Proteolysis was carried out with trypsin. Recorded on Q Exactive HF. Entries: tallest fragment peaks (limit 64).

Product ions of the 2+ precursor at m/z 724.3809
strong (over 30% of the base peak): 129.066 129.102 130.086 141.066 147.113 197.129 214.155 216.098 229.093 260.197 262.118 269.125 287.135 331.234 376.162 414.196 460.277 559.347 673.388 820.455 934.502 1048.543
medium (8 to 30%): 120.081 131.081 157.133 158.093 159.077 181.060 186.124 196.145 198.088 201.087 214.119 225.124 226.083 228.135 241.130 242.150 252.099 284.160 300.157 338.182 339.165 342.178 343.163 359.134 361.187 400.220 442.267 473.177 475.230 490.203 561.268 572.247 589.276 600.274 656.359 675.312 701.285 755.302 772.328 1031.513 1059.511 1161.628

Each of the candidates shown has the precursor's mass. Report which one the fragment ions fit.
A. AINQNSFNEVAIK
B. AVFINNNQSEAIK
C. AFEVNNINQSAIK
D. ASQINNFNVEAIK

Answer D: ASQINNFNVEAIK.

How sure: firm
Fragment assignments: 120.081 is immonium F, 129.102 is y1-H2O, 130.086 is y1-NH3, 131.081 is a2, 141.066 is b2-H2O, 147.113 is y1, 159.077 is b2, 186.124 is internal NV-CO, 198.088 is internal SQ-H2O, 201.087 is internal EA, 214.119 is internal NV, 214.155 is internal QI-CO, 216.098 is internal SQ, 228.135 is internal IN, 229.093 is internal NN, 242.150 is internal QI, 260.197 is y2, 262.118 is internal NF, 269.125 is b3-H2O, 287.135 is b3, 300.157 is internal VEA, 331.234 is y3, 342.178 is internal INN, 343.163 is internal NVE, 361.187 is internal FNV, 376.162 is internal NNF, 400.220 is b4, 414.196 is internal NVEA, 442.267 is y4-H2O, 460.277 is y4, 475.230 is internal NFNV, 490.203 is internal NNFN, 559.347 is y5, 656.359 is y6-NH3, 673.388 is y6, 820.455 is y7, 934.502 is y8, 1031.513 is y9-NH3, 1048.543 is y9, 1161.628 is y10